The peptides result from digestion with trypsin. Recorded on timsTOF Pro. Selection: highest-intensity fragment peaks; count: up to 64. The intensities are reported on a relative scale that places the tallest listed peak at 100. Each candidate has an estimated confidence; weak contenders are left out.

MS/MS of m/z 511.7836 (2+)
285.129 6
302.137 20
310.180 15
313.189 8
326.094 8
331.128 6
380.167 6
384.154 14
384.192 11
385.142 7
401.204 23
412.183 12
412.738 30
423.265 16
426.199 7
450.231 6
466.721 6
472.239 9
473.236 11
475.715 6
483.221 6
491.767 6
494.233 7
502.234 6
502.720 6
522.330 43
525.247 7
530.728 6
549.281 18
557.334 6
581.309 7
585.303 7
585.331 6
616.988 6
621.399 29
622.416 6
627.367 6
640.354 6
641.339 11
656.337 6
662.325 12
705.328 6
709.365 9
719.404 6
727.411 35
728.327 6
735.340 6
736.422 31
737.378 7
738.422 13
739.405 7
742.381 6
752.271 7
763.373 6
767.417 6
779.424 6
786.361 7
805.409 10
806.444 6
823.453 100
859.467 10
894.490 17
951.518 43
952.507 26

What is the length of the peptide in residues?
It has 10 residues.

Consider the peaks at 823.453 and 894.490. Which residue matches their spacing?
That is a gap of 71.037, so it matches alanine (A) (residue mass 71.037).

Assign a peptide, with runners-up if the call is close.
AGASDVVLYK [confident, 99%]

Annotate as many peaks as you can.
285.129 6 ?
302.137 20 internal-SDV
310.180 15 y2
313.189 8 ?
326.094 8 ?
331.128 6 internal-GASD
380.167 6 ?
384.154 14 b5-H2O
384.192 11 ?
385.142 7 ?
401.204 23 internal-SDVV
412.183 12 ?
412.738 30 ?
423.265 16 y3
426.199 7 ?
450.231 6 ?
466.721 6 ?
472.239 9 ?
473.236 11 ?
475.715 6 ?
483.221 6 b6-H2O
491.767 6 ?
494.233 7 ?
502.234 6 ?
502.720 6 ?
522.330 43 y4
525.247 7 ?
530.728 6 ?
549.281 18 ?
557.334 6 ?
581.309 7 ?
585.303 7 ?
585.331 6 ?
616.988 6 ?
621.399 29 y5
622.416 6 ?
627.367 6 ?
640.354 6 ?
641.339 11 ?
656.337 6 ?
662.325 12 ?
705.328 6 ?
709.365 9 ?
719.404 6 y6-NH3
727.411 35 ?
728.327 6 ?
735.340 6 ?
736.422 31 y6
737.378 7 ?
738.422 13 ?
739.405 7 ?
742.381 6 ?
752.271 7 ?
763.373 6 ?
767.417 6 ?
779.424 6 ?
786.361 7 ?
805.409 10 ?
806.444 6 y7-NH3
823.453 100 y7
859.467 10 ?
894.490 17 y8
951.518 43 y9
952.507 26 ?

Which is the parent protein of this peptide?
Phenylalanine--tRNA ligase beta subunit (FARSB, Q9NSD9), residues 55 to 64.